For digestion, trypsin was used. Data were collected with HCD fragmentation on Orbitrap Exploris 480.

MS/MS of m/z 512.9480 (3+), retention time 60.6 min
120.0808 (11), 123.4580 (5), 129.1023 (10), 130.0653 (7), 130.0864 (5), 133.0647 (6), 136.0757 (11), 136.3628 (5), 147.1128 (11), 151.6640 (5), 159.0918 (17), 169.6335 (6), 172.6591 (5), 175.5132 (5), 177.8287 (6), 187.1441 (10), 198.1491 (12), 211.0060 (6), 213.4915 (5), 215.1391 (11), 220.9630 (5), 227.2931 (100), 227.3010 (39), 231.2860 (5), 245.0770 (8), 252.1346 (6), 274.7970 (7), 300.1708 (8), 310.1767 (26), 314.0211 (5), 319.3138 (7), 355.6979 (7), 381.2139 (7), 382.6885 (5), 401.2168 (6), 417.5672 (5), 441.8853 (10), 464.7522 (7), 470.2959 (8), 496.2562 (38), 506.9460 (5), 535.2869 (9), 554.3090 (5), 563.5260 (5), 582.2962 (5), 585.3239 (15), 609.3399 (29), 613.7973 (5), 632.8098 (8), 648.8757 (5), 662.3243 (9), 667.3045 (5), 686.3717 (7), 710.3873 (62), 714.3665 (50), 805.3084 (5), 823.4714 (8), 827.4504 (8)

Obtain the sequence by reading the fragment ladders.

The uncharged mass of the precursor at m/z 512.9480 (3+) is 1535.822 Da.

Take water plus a proton (19.018) as the start and read the y series from the C-terminus:
y1 147.1128: +128.0950 = K
y2 310.1767: +163.0639 = Y
y3 496.2562: +186.0795 = W
y4 609.3399: +113.0837 = L/I
y5 710.3873: +101.0474 = T
y6 823.4714: +113.0841 = L/I
Interval from the last y ion to the full peptide (MH+): 713.36 = an unread stretch

b series, reading in from the N-terminus, initial value a proton (1.007):
b 470.2959: +469.2886 = an unread stretch
b 585.3239: +115.0280 = D
b 714.3665: +129.0426 = E
b 827.4504: +113.0839 = L/I

Combined: (469.2886 Da)DELTLWYK. These steps give only the mass of each gap. L stands for leucine or isoleucine, which have the same mass.

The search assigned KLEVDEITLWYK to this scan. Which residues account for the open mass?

469.2886: KLEV, 469.290 by calculation
The whole peptide comes to 1535.824 Da, against 1535.822 measured.

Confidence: very strong, 99%
Fragment assignments: 710.3873 -> y(5) | 714.3665 -> b(6) | 496.2562 -> y(3) | 609.3399 -> y(4) | 310.1767 -> y(2) | 159.0918 -> W immonium | 585.3239 -> b(5) | 215.1391 -> internal IT | 147.1128 -> y(1) | 136.0757 -> Y immonium | 187.1441 -> internal IT-CO | 129.1023 -> y(1)-H2O | 245.0770 -> internal DE | 823.4714 -> y(6) | 470.2959 -> b(4) | 827.4504 -> b(7) | 300.1708 -> internal LW | 686.3717 -> a(6) | 464.7522 -> b(8)(2+) | 355.6979 -> y(5)(2+) | 401.2168 -> internal TLW | 506.9460 -> p-H2O(3+) | 130.0864 -> y(1)-NH3